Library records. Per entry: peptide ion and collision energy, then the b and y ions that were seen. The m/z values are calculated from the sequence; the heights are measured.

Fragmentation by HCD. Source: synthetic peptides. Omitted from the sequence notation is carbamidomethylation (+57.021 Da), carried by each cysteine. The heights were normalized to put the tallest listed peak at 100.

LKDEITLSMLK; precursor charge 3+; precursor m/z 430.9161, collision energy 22
147.113|7 (y1)
239.638|6 (y4 2+)
242.186|5 (b2)
260.197|11 (y2)
296.180|11 (y5 2+)
300.174|5 (b5 2+)
346.704|19 (y6 2+)
350.697|24 (b6 2+)
357.213|2 (b3)
391.237|12 (y3)
407.239|2 (b7 2+)
478.269|100 (y4)
486.256|21 (b4)
516.276|4 (b9 2+)
589.328|9 (y10 2+)
591.353|74 (y5)
599.340|25 (b5)
692.401|58 (y6)
700.388|32 (b6)
813.472|1 (b7)

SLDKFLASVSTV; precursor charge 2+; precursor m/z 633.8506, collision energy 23
118.086|11 (y1)
201.123|28 (b2)
219.134|100 (y2)
306.166|80 (y3)
316.150|6 (b3)
405.234|11 (y4)
431.737|9 (b8 2+)
444.245|10 (b4)
481.271|19 (b9 2+)
492.266|29 (y5)
524.787|19 (b10 2+)
563.304|30 (y6)
575.311|9 (b11 2+)
591.314|13 (b5)
676.388|9 (y7)
704.398|60 (b6)
775.435|72 (b7)
823.456|3 (y8)
862.467|47 (b8)
951.551|3 (y9)
961.535|89 (b9)
1048.567|51 (b10)
1066.578|19 (y10)
1149.615|7 (b11)

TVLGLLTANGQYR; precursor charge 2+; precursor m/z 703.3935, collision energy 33
175.119|7 (y1)
201.123|57 (b2)
314.207|6 (b3)
338.182|5 (y2)
371.229|19 (b4)
466.241|2 (y3)
484.313|8 (b5)
523.262|11 (y4)
597.397|1 (b6)
603.336|2 (y11 2+)
637.305|22 (y5)
708.342|39 (y6)
809.390|100 (y7)
922.474|78 (y8)
1035.558|16 (y9)
1092.580|57 (y10)
1205.664|34 (y11)